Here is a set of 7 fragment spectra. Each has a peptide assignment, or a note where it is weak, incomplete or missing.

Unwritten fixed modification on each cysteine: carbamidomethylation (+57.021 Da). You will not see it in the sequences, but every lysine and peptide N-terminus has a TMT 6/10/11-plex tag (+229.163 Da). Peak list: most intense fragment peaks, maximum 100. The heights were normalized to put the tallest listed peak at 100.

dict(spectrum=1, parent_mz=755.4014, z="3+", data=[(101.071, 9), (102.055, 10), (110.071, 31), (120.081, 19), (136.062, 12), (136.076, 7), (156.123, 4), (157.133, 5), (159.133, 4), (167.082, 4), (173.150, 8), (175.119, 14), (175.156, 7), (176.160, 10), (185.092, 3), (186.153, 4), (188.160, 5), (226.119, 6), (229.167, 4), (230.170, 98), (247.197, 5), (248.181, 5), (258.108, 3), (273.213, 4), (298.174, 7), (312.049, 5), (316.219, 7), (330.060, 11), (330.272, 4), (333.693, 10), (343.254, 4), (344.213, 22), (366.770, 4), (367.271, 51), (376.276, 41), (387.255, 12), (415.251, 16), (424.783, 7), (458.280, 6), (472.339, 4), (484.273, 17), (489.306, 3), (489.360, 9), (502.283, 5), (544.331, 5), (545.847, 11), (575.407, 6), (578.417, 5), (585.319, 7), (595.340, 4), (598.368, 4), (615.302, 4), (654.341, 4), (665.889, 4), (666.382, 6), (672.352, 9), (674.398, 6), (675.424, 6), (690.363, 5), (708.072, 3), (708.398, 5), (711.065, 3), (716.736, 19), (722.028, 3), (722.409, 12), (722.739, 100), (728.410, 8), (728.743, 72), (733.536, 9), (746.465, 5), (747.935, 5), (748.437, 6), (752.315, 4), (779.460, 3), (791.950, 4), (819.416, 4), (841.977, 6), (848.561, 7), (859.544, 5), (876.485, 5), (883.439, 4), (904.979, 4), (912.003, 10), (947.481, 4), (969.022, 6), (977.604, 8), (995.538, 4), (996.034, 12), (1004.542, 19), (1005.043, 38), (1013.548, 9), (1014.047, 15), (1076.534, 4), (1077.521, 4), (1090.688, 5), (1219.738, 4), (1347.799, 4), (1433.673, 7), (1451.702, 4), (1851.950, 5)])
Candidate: NASTS[Phospho]FQELEDKK (prob. 0.40); NAS[Phospho]TSFQELEDKK (prob. 0.35); NAST[Phospho]SFQELEDKK (prob. 0.25)
Positional isomers that this scan does not fully resolve.
Annotated peaks (top candidate): 376.276 y1 | 733.536 y2 | 367.271 y2^2 | 848.561 y3 | 424.783 y3^2 | 977.604 y4 | 489.306 y4^2 | 1090.688 y5 | 545.847 y5^2 | 1219.738 y6 | 1347.799 y7 | 674.398 y7^2 | 747.935 y8^2 | 344.213 b1 | 415.251 b2 | 502.283 b3 | 665.889 y7-NH3^2 | 876.485 y11-H3PO4^2 | 912.003 y12-H3PO4^2 | 484.273 b3-H2O | 585.319 b4-H2O | 672.352 b5-H3PO4 | 752.315 b5-H2O | 819.416 b6-H3PO4 | 947.481 b7-H3PO4 | 1433.673 b11-H3PO4 | 316.219 a1 | 387.255 a2 | 722.739 parent-H3PO4^3 | 101.071 imm Q | 102.055 imm E | 120.081 imm F | 230.170 whole tag | 748.437 y8^2 isotope

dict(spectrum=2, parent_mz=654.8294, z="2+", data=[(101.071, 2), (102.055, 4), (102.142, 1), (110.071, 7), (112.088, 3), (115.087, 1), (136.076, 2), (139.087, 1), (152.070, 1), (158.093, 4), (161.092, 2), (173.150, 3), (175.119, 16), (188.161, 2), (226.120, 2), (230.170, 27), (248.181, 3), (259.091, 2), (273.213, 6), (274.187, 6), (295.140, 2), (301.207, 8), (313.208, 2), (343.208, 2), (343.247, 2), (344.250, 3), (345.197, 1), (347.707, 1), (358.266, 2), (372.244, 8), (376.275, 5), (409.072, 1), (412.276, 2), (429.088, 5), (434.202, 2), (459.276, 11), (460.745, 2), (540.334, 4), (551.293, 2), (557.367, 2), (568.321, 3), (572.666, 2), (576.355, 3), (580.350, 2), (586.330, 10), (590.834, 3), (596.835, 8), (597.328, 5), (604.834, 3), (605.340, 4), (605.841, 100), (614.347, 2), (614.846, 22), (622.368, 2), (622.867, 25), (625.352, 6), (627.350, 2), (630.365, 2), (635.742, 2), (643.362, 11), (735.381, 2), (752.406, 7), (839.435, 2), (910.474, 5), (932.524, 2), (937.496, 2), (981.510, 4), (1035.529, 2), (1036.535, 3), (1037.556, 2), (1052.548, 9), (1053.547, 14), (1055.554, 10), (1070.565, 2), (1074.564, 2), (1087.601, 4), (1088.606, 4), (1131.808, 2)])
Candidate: AASPSPQS[Phospho]VR (prob. 0.55); AASPS[Phospho]PQSVR (prob. 0.45)
Positional isomers that this scan does not fully resolve.
Species: Rattus norvegicus
Annotated peaks (top candidate): 175.119 y1 | 274.187 y2 | 301.207 b1 | 372.244 b2 | 459.276 b3 | 643.362 b5 | 158.093 y1-NH3 | 343.208 y3-H3PO4 | 568.321 y5-H3PO4 | 752.406 y7-H3PO4 | 839.435 y8-H3PO4 | 910.474 y9-H3PO4 | 625.352 b5-H2O | 937.496 b8-H3PO4 | 273.213 a1 | 344.250 a2 | 605.841 parent-H3PO4^2 | 226.120 int PQ | 101.071 imm Q | 112.088 imm R-NH3 | 230.170 whole tag

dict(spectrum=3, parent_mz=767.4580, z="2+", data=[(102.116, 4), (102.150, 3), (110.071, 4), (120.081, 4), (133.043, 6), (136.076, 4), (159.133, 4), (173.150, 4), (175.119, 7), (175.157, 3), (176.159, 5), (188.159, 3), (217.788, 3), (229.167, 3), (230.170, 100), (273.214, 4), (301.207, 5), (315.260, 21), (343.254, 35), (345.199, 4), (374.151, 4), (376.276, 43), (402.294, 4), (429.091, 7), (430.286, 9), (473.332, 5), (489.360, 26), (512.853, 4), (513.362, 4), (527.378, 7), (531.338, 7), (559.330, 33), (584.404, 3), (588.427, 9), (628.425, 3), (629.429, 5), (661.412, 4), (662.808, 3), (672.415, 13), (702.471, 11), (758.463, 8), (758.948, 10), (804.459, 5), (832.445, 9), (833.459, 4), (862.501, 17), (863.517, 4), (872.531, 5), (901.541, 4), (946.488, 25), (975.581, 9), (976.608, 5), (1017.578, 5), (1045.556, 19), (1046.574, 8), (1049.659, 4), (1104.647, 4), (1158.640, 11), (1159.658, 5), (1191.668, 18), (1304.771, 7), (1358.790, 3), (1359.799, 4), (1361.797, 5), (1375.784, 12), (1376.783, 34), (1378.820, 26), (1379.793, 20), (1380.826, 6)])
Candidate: LSELCNVLK (prob. 0.99)
Modifications: only the fixed ones
Annotated peaks: 376.276 y1 | 489.360 y2 | 588.427 y3 | 702.471 y4 | 862.501 y5 | 975.581 y6 | 1191.668 y8 | 343.254 b1 | 430.286 b2 | 559.330 b3 | 672.415 b4 | 832.445 b5 | 946.488 b6 | 1045.556 b7 | 1158.640 b8 | 315.260 a1 | 402.294 a2 | 531.338 a3 | 758.948 parent-NH3^2 | 374.151 int CNV | 133.043 imm C(cam) | 230.170 whole tag

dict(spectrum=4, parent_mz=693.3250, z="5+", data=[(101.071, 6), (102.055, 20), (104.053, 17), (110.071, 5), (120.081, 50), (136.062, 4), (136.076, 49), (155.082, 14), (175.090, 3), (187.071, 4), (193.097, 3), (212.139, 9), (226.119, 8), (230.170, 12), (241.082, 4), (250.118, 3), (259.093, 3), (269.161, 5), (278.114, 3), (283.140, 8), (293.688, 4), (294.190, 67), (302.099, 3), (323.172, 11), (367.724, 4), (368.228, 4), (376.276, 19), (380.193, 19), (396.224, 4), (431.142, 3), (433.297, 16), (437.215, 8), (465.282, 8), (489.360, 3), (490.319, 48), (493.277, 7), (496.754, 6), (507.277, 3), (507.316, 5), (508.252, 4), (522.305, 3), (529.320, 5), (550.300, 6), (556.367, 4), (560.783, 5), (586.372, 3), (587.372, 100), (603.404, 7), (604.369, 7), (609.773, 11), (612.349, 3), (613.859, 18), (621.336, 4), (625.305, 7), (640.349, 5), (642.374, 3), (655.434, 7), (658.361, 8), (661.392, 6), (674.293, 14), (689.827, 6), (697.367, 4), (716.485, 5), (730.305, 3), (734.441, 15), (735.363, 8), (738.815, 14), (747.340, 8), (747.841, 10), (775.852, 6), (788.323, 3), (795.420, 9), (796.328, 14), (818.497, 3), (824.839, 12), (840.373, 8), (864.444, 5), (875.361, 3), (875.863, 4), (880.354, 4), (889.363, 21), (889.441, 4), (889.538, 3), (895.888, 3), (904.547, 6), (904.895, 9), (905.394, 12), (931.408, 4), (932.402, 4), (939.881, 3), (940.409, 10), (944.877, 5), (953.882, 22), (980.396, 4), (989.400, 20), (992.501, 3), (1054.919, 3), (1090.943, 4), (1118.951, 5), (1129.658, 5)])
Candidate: GELEHS[Phospho]QQEEDGEEAMAGPPQGLFPGGK (prob. 0.99)
Modifications: phosphorylation on S6
Species: Rattus norvegicus
Annotated peaks: 376.276 y1 | 433.297 y2 | 490.319 y3 | 587.372 y4 | 294.190 y4^2 | 734.441 y5 | 367.724 y5^2 | 904.547 y7 | 1129.658 y9 | 613.859 y10^2 | 642.374 y11^2 | 529.320 b3 | 658.361 b4 | 795.420 b5 | 609.773 b8^2 | 674.293 b9^2 | 738.815 b10^2 | 796.328 b11^2 | 824.839 b12^2 | 889.363 b13^2 | 953.882 b14^2 | 989.400 b15^2 | 1054.919 b16^2 | 1118.951 b18^2 | 640.349 b4-H2O | 864.444 b6-H3PO4 | 992.501 b7-H3PO4 | 496.754 b7-H3PO4^2 | 560.783 b8-H3PO4^2 | 625.305 b9-H3PO4^2 | 689.827 b10-H3PO4^2 | 730.305 b10-NH3^2 | 747.340 b11-H3PO4^2 | 775.852 b12-H3PO4^2 | 840.373 b13-H3PO4^2 | 880.354 b13-H2O^2 | 904.895 b14-H3PO4^2 | 944.877 b14-H2O^2 | 940.409 b15-H3PO4^2 | 980.396 b15-H2O^2 | 155.082 int GP | 187.071 int GE | 226.119 int PQ | 241.082 int EE-H2O | 259.093 int EE | 283.140 int PQG | 302.099 int EDG | 323.172 int PPQ | 380.193 int LEH | 396.224 int PQGL | 431.142 int EEDG | 493.277 int PPQGL | 101.071 imm Q | 102.055 imm E | 104.053 imm M | 110.071 imm H | 120.081 imm F | 230.170 whole tag | 747.841 b11-H3PO4^2 isotope | 905.394 b14-H3PO4^2 isotope

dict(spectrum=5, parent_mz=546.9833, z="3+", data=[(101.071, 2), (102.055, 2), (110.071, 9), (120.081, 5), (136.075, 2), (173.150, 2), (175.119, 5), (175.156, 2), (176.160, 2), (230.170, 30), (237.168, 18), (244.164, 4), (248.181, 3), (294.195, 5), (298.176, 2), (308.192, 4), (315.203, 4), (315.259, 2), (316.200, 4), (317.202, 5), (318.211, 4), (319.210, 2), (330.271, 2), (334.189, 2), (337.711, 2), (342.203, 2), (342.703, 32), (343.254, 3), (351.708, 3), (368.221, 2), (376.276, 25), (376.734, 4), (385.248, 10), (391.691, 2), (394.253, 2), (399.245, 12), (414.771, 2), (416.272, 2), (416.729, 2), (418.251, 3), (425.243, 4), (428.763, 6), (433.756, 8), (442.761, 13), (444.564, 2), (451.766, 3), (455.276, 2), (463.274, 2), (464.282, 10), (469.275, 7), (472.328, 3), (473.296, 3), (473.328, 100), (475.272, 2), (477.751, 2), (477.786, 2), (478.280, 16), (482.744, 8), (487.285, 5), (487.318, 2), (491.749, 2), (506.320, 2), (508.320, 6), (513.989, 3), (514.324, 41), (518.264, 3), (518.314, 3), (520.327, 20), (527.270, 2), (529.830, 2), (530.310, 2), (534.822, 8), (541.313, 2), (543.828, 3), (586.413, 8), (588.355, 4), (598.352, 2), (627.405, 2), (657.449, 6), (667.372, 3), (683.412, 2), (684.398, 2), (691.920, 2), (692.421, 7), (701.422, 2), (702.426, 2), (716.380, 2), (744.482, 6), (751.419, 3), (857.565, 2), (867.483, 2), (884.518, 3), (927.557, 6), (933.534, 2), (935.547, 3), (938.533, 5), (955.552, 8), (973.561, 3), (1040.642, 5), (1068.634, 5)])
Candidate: RTQS[Phospho]LSALPK (prob. 0.99)
Modifications: phosphorylation on S4
Annotated peaks: 376.276 y1 | 473.328 y2 | 237.168 y2^2 | 586.413 y3 | 657.449 y4 | 744.482 y5 | 857.565 y6 | 487.318 b2 | 244.164 b2^2 | 308.192 b3^2 | 391.691 b4^2 | 491.749 b6^2 | 527.270 b7^2 | 598.352 b3-NH3 | 684.398 b4-H3PO4 | 342.703 b4-H3PO4^2 | 399.245 b5-H3PO4^2 | 884.518 b6-H3PO4 | 442.761 b6-H3PO4^2 | 482.744 b6-H2O^2 | 955.552 b7-H3PO4 | 478.280 b7-H3PO4^2 | 518.264 b7-H2O^2 | 1068.634 b8-H3PO4 | 534.822 b8-H3PO4^2 | 514.324 parent-H3PO4^3 | 385.248 int LSAL | 101.071 imm Q | 230.170 whole tag

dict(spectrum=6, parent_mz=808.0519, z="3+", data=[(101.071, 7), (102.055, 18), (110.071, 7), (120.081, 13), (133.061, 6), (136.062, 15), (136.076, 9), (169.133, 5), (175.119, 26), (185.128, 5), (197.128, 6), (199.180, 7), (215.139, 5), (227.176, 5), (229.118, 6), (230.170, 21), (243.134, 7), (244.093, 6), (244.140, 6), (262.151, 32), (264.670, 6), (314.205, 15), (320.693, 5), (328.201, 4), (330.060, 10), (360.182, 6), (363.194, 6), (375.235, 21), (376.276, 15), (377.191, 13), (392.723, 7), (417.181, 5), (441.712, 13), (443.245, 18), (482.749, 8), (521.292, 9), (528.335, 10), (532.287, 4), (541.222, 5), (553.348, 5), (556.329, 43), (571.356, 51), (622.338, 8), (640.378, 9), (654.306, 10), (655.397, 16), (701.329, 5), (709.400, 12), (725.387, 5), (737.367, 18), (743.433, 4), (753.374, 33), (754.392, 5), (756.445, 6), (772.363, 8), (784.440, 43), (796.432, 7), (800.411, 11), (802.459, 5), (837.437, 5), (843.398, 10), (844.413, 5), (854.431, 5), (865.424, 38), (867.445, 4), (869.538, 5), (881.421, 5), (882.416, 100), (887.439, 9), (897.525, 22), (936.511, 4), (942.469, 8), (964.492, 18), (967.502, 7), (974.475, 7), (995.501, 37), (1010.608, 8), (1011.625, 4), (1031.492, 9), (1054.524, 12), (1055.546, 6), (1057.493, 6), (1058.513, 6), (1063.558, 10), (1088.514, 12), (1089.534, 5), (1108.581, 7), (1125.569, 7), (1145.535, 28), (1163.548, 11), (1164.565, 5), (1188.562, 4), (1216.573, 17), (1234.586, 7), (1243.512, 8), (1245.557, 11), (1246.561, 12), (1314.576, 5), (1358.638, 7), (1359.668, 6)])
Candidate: SGS[Phospho]IVELLAGGGSSCS[Phospho]PVLSR (prob. 0.80); S[Phospho]GSIVELLAGGGSSCS[Phospho]PVLSR (prob. 0.20)
Positional isomers that this scan does not fully resolve.
Species: Rattus norvegicus
Annotated peaks (top candidate): 175.119 y1 | 262.151 y2 | 375.235 y3 | 571.356 y5 | 1243.512 y12 | 541.222 b3 | 654.306 b4 | 753.374 b5 | 882.416 b6 | 995.501 b7 | 1108.581 b8 | 244.140 y2-H2O | 553.348 y5-H2O | 640.378 y6-H3PO4 | 320.693 y6-H3PO4^2 | 800.411 y7-H3PO4 | 887.439 y8-H3PO4 | 974.475 y9-H3PO4 | 1031.492 y10-H3PO4 | 1088.514 y11-H3PO4 | 1145.535 y12-H3PO4 | 1216.573 y13-H3PO4 | 443.245 b3-H3PO4 | 556.329 b4-H3PO4 | 655.397 b5-H3PO4 | 784.440 b6-H3PO4 | 897.525 b7-H3PO4 | 1010.608 b8-H3PO4 | 967.502 a7 | 169.133 int PV-CO | 185.128 int LA | 197.128 int PV | 199.180 int LL-CO | 215.139 int EL-CO | 227.176 int LL | 229.118 int VE | 243.134 int EL | 102.055 imm E | 230.170 whole tag

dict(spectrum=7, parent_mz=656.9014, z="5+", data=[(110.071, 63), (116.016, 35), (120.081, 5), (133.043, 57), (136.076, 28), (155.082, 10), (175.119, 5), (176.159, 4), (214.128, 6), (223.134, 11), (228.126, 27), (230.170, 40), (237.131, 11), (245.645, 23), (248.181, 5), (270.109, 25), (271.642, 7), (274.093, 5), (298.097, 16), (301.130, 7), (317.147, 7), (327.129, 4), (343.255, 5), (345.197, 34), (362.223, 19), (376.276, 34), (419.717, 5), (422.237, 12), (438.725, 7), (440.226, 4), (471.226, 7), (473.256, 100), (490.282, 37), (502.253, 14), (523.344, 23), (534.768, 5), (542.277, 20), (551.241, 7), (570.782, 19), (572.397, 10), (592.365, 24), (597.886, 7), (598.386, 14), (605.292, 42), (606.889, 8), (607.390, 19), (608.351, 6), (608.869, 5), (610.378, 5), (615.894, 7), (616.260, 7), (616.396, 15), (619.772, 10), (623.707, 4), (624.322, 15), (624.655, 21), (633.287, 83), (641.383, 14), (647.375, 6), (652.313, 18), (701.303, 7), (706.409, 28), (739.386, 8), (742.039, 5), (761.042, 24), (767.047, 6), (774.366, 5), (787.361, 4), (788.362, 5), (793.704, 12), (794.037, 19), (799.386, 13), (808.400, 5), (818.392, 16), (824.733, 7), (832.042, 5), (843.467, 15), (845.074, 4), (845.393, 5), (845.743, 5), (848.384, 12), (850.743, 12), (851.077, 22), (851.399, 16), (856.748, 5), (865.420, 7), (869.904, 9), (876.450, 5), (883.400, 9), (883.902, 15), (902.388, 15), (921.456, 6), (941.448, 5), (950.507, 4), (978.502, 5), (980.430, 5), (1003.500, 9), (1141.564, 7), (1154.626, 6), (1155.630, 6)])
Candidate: DQCPGDGPERPEAGAIYHCHNS[Phospho]FK (prob. 0.99)
Modifications: phosphorylation on S22
Species: Rattus norvegicus
Annotated peaks: 376.276 y1 | 523.344 y2 | 941.448 y5 | 471.226 y5^2 | 551.241 y6^2 | 619.772 y7^2 | 701.303 y8^2 | 793.704 y18^3 | 832.042 y19^3 | 883.400 y21^3 | 345.197 b1 | 473.256 b2 | 633.287 b3 | 787.361 b5 | 902.388 b6 | 848.384 b14^2 | 883.902 b15^2 | 592.365 y3-H3PO4 | 706.409 y4-H3PO4 | 843.467 y5-H3PO4 | 422.237 y5-H3PO4^2 | 1003.500 y6-H3PO4 | 502.253 y6-H3PO4^2 | 570.782 y7-H3PO4^2 | 652.313 y8-H3PO4^2 | 808.400 y12-H3PO4^2 | 921.456 y14-H3PO4^2 | 616.260 b3-NH3 | 605.292 a3 | 155.082 int PG | 270.109 int PGD | 298.097 int HC | 301.130 int YH | 327.129 int PGDG | 440.226 int GPER | 110.071 imm H | 120.081 imm F | 133.043 imm C(cam) | 136.076 imm Y | 230.170 whole tag | 794.037 y18^3 isotope

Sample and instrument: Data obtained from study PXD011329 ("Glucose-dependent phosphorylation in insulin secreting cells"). The sample was taken from Rattus norvegicus. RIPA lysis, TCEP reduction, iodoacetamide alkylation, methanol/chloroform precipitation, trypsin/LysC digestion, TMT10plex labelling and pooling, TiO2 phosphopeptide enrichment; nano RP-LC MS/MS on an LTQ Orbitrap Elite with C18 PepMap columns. The protein sample was treated with trypsin for digestion. For these measurements the instrument was LTQ Orbitrap Elite.